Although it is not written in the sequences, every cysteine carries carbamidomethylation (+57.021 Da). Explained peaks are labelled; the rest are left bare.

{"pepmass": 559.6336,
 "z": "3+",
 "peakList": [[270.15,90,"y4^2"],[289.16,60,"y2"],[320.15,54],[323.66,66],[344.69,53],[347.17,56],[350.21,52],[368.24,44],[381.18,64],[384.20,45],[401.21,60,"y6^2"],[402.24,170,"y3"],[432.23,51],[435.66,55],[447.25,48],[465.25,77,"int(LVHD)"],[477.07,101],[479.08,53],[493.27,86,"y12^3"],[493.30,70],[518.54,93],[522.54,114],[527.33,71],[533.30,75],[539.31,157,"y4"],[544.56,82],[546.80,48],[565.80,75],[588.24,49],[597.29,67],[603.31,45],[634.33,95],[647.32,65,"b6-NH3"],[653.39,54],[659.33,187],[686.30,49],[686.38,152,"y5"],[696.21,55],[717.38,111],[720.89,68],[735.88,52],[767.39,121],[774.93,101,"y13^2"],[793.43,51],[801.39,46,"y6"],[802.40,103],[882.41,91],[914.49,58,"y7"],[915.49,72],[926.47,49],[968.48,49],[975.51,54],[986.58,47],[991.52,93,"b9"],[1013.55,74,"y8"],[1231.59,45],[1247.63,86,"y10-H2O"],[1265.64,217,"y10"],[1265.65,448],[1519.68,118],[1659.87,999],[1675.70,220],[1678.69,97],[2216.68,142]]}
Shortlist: {"QALVHDVLDFHLNR": "confident"}
PTMs: none; Formula: C75H117N23O21; Monoisotopic mass: 1675.8794 Da; Error: -0.3 ppm; Protein match: Sec1 family domain-containing protein 1 (SCFD1, Q8WVM8); Protein positions: 278-291; Species: Homo sapiens; Residues whose order the peaks leave open: L3-V4, H5-D6, N13-R14

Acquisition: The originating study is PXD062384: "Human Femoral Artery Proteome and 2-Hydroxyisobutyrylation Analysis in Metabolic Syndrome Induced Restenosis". The sample comes from Homo sapiens. Digestion enzyme: trypsin. Measurements were performed with timsTOF Pro as the instrument. Processing: isotope clusters collapsed and converted to charge 1; other peaks left as measured.